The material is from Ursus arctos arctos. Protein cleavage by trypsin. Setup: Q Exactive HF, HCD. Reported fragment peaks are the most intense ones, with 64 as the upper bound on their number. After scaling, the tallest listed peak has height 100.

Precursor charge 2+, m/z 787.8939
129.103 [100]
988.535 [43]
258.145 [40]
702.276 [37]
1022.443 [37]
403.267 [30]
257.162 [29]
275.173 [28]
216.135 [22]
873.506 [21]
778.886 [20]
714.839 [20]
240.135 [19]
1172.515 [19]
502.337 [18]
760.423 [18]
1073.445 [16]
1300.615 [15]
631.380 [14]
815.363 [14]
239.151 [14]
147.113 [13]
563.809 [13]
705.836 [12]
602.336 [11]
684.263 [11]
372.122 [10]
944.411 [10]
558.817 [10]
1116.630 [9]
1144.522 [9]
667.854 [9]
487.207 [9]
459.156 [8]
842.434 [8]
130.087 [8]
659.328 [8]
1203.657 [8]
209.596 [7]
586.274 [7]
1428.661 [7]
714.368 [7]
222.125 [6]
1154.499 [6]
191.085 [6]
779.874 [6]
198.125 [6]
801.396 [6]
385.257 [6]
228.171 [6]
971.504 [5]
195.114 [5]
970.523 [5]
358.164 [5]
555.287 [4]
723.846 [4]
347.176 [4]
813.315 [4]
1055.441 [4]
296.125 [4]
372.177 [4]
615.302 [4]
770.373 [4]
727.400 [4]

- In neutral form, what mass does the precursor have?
  1573.773 Da, where the mass equals 2 times (m/z − 1.00728).

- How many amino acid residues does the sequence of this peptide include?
  A total of 13 residues.

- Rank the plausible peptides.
  (-17.03)-QEMSKDLEEVKQK (0.99)

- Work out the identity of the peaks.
  y1 (147.113), y2 (275.173), y3 (403.267), y4 (502.337), y5 (631.380), y6 (760.423), y7 (873.506), y8 (988.535), y9 (1116.630), y9++ (558.817), y10 (1203.657), y10++ (602.336), y11++ (667.854), b3 (372.122), b4 (459.156), b6 (702.276), b7 (815.363), b8 (944.411), b9 (1073.445), b10 (1172.515), b11 (1300.615), b12 (1428.661), b12++ (714.839), y1-H2O (129.103), y1-NH3 (130.087), y2-H2O (257.162), y2-NH3 (258.145), y3-H2O (385.257), y8-H2O (970.523), y8-NH3 (971.504), b6-H2O (684.263), b9-H2O (1055.441), b10-H2O (1154.499), b12-H2O++ (705.836), a10 (1144.522), parent-H2O++ (778.886), internal SK-H2O (198.125), internal SK (216.135), internal VK (228.171), internal MSK (347.176), internal DLE (358.164), internal LEE (372.177), internal DLEE (487.207)

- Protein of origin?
  Apolipoprotein A-I (APOA1, A0A452S0P0, Ursus americanus), residues 107 to 119 (other genes whose proteins hold it: 1).

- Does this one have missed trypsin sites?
  2, on the C-terminal side of K5 and K11.

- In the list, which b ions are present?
  b3, b4, b6, b7, b8, b9, b10, b11 and b12.